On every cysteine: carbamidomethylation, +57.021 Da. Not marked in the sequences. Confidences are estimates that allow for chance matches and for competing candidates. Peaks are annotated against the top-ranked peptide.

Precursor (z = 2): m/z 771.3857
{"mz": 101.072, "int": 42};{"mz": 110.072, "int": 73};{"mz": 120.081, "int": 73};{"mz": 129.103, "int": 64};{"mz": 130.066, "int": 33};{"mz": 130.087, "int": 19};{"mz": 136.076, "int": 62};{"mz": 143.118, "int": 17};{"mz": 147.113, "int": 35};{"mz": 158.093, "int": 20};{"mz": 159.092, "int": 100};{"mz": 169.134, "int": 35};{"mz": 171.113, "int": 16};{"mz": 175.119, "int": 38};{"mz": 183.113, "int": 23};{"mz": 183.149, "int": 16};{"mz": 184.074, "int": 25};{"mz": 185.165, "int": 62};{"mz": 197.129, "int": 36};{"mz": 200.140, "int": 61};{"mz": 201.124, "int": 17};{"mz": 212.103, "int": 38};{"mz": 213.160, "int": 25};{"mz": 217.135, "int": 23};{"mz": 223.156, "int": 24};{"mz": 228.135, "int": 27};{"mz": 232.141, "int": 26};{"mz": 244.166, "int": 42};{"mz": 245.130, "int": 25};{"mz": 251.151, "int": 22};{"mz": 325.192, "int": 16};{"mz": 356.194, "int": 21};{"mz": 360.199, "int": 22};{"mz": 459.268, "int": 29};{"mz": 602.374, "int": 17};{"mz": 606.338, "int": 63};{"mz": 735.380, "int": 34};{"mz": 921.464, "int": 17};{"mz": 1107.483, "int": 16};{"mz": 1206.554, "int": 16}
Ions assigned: y1 = 147.113, b2 = 228.135, b3 = 356.194, y1-18 = 129.103, y1-17 = 130.087, a2 = 200.140, Imm-Q = 101.072, Imm-F = 120.081, Imm-Y = 136.076, Imm-W = 159.092
Ranking: {"NLQFYDWTEVVK": "90%"}
Modifications: none
Share of listed intensity explained: 37%
From protein: S-adenosyl-L-methionine-dependent methyltransferase (NCU04764, Q7S689)
Protein's organism: Neurospora crassa
Observed mass: 1540.757 Da
Stretches of unproven order: N1-L2, F4-V11

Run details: Sample from Neurospora crassa. The sample: strain: FGSC 2489; genotype: wild type; medium: Vogel's salts, pre-grown on 2% sucrose; treatment: cellobiose; dose: 0.5%; time: 2 minute. The digesting enzyme was trypsin. Spectra were acquired on Q Exactive.